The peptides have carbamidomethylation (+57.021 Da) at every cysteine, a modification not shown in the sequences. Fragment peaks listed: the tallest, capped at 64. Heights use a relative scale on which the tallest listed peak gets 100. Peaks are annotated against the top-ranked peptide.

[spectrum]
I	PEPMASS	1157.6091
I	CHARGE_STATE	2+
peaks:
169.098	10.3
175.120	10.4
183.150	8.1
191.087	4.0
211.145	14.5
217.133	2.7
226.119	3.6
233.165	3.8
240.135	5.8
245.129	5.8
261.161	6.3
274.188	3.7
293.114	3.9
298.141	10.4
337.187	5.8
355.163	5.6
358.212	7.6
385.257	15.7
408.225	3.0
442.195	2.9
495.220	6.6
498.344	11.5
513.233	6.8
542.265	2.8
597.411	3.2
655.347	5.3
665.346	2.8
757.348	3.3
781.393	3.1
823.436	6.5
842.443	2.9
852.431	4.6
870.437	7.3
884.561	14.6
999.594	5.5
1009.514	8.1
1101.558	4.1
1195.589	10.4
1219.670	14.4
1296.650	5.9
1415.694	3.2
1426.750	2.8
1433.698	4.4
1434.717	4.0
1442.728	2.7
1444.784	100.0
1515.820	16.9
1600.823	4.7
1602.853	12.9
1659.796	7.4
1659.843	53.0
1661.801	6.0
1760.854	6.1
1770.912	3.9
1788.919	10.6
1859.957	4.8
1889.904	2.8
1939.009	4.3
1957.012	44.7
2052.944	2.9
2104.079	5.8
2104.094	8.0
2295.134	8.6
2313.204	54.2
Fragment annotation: y1 +R 175.120; y3 +PL 385.257; y4 +L 498.344; y5 +V 597.411; y8 +TSV 884.561; y9 +D 999.594; y11 +GY 1219.670; y13 +PQ 1444.784; y14 +A 1515.820; y15 +S 1602.853; y17 +EG 1788.919; y18 +A 1859.957; y19 +P 1957.012; y20 +F 2104.079; b2 +LP 211.145; b3 +F 358.212; b6 +PAE 655.347; b9 +GSA 870.437; y17-H2O 1770.912; y19-H2O 1939.009; b8-H2O 781.393; b9-H2O 852.431; a2 183.150; a9 842.443; internal PA 169.098; internal PF-CO 217.133; internal PQ 226.119; internal PF 245.129; internal PAE 298.141; internal PAEG 355.163; internal PAEGS 442.195; internal PAEGSA 513.233; internal PFPAE 542.265
Call: LPFPAEGSAPQGYDTSVVLPLR (very high, 99%)
Formula: C106H164N26O32 | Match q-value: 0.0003 | Species: Streptomyces rimosus | Precursor neutral mass: 2313.204 Da

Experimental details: The origin of the sample is Streptomyces rimosus subsp. rimosus. Recorded for this sample: material: cells. The peptides result from digestion with trypsin. The data come from Q Exactive HF. Fragment m/z values are singly charged equivalents where a charge could be assigned, and as recorded otherwise.